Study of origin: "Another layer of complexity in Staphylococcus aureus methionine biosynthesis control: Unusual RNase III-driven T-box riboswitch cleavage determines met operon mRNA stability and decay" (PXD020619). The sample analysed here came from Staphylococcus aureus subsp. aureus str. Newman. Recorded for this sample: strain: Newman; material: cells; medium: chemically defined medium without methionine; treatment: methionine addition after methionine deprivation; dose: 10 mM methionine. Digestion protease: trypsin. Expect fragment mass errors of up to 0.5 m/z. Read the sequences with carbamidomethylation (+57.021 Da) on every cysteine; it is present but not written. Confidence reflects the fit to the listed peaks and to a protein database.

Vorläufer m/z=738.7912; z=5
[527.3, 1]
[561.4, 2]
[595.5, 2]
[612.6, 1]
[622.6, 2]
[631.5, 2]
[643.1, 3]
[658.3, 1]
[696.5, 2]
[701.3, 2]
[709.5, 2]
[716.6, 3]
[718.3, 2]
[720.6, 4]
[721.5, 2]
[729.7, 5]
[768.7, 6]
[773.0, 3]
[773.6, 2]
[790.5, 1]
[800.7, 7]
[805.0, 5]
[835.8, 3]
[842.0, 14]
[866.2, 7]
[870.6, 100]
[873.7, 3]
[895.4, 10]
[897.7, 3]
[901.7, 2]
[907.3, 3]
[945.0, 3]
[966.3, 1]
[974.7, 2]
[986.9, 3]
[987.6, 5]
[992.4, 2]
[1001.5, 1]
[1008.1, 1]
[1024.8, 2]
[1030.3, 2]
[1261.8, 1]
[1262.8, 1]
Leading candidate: LVDFQQQIVDHIQPVKQEFIPAERDEALVER, probability 0.90
Formula: C165H261N45O51 | Theoretical neutral mass: 3688.9213 Da | Precursor error: -0.5 ppm | Share of listed intensity explained: 7% | Bonds covered: 5 of 30 | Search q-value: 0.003 | Neutral mass: 3688.920 Da
Fragment assignments: 987.6 -> y8 | 716.6 -> y6 | 773.0 -> y13 2+ | 945.0 -> b16 2+ | 709.5 -> y18 3+